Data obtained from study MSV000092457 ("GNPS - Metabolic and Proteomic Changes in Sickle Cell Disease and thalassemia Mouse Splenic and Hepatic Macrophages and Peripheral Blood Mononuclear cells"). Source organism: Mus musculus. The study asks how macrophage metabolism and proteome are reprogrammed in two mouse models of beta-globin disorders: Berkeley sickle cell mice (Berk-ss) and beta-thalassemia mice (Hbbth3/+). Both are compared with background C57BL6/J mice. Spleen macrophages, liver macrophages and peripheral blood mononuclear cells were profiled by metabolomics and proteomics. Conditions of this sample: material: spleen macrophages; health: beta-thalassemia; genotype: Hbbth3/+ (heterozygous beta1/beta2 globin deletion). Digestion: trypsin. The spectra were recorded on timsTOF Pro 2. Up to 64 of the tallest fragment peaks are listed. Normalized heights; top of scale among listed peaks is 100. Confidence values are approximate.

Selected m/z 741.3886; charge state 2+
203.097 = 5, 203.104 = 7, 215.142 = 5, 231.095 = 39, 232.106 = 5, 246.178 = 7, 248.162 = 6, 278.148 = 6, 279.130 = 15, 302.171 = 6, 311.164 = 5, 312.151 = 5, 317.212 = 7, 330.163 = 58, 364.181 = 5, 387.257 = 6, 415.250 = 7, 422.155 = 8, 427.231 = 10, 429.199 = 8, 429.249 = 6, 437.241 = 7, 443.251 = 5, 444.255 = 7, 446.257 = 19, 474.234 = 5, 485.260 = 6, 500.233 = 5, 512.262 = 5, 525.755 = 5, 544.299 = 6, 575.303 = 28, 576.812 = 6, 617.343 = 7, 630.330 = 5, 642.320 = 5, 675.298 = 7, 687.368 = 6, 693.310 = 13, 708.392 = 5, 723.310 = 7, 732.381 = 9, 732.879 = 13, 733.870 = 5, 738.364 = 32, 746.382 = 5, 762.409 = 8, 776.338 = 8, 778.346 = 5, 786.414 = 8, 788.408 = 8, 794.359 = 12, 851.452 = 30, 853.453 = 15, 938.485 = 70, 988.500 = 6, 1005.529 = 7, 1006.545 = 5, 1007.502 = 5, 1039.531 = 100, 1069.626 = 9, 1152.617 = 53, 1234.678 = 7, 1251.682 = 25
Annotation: [(246.178, "y2 +VK"), (317.212, "y3 +A"), (446.257, "y4 +E"), (575.303, "y5 +E"), (738.364, "y6 +Y"), (851.452, "y7 +L"), (938.485, "y8 +S"), (1039.531, "y9 +T"), (1152.617, "y10 +L"), (576.812, "y10 2+"), (1251.682, "y11 +V"), (231.095, "b2 +TE"), (330.163, "b3 +V"), (443.251, "b4 +L"), (544.299, "b5 +T"), (1234.678, "y11-NH3"), (617.343, "y11-H2O 2+"), (312.151, "b3-H2O"), (203.104, "a2"), (302.171, "a3"), (732.381, "precursor-H2O 2+"), (732.879, "precursor-NH3 2+"), (422.155, "int(YEE)"), (429.199, "int(EEAV)")]
Interpretation: TEVLTSLYEEAVK (confident, 99%)
Molecular formula: C66H108N14O24; Mass error: -2.3 ppm; Intensity explained: 67%; Backbone bonds with an ion: 10 of 12; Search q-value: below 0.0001; From protein: Alpha-2-macroglobulin (A2M, Q7SIH1); Protein positions: 1201-1213